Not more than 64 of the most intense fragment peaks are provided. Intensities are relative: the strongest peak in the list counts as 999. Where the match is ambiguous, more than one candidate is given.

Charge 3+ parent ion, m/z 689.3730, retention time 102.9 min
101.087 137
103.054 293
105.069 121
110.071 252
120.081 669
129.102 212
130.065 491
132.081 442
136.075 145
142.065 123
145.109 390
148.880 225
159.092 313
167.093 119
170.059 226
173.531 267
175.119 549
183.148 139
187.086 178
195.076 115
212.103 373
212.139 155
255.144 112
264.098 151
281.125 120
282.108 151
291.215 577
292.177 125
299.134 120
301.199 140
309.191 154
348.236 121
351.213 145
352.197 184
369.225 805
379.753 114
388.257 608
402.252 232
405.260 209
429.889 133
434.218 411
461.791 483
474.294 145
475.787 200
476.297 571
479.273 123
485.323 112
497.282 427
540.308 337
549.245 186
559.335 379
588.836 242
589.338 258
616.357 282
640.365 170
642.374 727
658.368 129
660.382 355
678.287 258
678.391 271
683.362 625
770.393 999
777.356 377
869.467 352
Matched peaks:
  120.081 imm. F
  145.109 tag ion
  159.092 imm. W
  175.119 y1
  402.252 b4^2+
  434.218 y3
  475.787 b5^2+
  540.308 b6^2+
  549.245 y4
  588.836 b7^2+
  589.338 b7^2+ isotope
  678.287 y5
  683.362 p-18^3+
  777.356 y6
Match: [+144.1021]-LK[+144.1021]SWFEPLVEDMQR
Conf.: 99%
Molecular formula: C89[13C]6H148N22[15N]2O25S | Theoretical neutral mass: 2065.0910 Da | Error: +3.0 ppm | Explained intensity: 27% | Cleavages seen: 9 of 13 | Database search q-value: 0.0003 | Protein match: Apolipoprotein E (APOE, P02649) | Position in protein: 279-292 | Precursor neutral mass: 2065.097 Da

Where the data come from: Origin (species): Homo sapiens. Recorded for this sample: material: brain vessel tissue; groups in itraq mix: control and three intracranial aneurysm subgroups (pooled). Digestion: trypsin. How were the spectra acquired? On LTQ Orbitrap, using HCD.